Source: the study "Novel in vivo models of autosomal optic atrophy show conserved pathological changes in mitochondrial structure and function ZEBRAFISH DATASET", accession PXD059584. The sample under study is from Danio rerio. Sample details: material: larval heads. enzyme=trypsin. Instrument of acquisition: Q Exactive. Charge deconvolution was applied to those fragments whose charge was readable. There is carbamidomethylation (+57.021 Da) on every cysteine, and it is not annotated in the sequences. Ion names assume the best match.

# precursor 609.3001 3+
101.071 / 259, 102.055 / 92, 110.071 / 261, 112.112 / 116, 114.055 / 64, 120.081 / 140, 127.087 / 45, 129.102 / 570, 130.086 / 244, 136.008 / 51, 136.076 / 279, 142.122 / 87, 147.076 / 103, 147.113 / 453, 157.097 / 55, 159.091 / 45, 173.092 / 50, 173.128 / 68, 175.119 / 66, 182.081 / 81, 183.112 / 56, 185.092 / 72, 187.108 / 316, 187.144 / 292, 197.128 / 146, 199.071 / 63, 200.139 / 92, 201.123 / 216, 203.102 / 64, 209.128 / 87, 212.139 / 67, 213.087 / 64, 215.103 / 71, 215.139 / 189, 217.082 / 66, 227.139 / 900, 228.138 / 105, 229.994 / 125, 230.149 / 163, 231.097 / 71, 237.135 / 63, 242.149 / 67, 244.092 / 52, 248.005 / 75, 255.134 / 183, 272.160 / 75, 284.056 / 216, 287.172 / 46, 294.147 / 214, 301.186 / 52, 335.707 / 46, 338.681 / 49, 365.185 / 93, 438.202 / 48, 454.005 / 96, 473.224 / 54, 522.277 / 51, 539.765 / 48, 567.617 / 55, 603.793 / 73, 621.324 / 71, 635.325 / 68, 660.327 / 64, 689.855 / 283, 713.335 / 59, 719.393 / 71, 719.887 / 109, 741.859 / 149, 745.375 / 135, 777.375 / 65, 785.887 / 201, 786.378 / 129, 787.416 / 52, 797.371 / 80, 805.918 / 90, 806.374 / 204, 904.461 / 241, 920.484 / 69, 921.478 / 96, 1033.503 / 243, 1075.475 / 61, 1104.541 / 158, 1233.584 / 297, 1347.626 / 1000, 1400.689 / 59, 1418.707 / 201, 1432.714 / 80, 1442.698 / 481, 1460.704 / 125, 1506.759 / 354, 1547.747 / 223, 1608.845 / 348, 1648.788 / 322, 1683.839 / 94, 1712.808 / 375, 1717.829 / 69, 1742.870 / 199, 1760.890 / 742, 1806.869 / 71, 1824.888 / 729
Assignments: {"imm. E": 102.055, "y1-18": 129.102, "y1-17": 130.086, "y1": 147.113, "a2": 187.144, "b2-18": 197.128, "b2": 215.139, "y2-64": 230.149, "y3-64": 287.172, "y2": 294.147, "y4": 438.202, "y13(2+)": 741.859, "y14-18(2+)": 797.371, "y14(2+)": 806.374, "y13-64": 1418.707, "y14-64": 1547.747, "y15": 1712.808}
Sequence: ITESETEISRELSGM[Oxidation]K
Assignment confidence: 0.90
Formula: C74H128N20O31S | Monoisotopic mass: 1824.8775 Da | Precursor error: +0.5 ppm | Matched intensity: 22% | Bond coverage: 6 of 15 | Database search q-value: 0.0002 | Source protein: Lamin A (lmna, B3DKC5) | Organism: Danio rerio | Neutral mass: 1824.878 Da | Stretches of unproven order: S4-L12, S13-G14